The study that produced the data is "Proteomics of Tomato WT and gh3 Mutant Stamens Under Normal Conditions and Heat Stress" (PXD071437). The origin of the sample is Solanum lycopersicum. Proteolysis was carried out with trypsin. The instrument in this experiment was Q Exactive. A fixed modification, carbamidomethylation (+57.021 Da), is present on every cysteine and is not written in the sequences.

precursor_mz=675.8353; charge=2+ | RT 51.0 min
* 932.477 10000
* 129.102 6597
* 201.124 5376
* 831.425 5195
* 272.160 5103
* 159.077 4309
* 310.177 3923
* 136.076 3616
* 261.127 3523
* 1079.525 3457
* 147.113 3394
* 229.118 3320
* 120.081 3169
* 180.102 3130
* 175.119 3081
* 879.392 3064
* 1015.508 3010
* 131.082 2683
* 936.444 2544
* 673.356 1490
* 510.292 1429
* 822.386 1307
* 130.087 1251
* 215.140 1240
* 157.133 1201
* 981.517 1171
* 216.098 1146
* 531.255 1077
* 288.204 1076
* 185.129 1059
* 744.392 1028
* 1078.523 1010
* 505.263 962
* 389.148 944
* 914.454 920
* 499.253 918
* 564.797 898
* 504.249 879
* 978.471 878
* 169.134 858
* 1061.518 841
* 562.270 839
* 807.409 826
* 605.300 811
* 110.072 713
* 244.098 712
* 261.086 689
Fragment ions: 147.113 y1; 310.177 y2; 510.292 y4; 673.356 y5; 744.392 y6; 831.425 y7; 932.477 y8; 159.077 b2; 272.160 b3; 129.102 y1-H2O; 130.087 y1-NH3; 914.454 y8-H2O; 1015.508 y9-CH4SO; 531.255 y9-H2O(2+); 131.082 a2; 157.133 AL-CO internal; 185.129 AL internal; 201.124 TV internal; 261.127 LM(ox) internal; 136.076 imm(Y)
Putative peptide: SALM(ox)TSAYTVYK 99%
Modifications: oxidation on M4; Elemental formula: C60H95N13O20S; Calculated mass: 1349.6537 Da; Backbone bonds with an ion: 9 of 11; Protein's organism: Solanum lycopersicum; Measured neutral mass: 1349.656 Da; Stretches of unproven order: S1-A2, T9-V10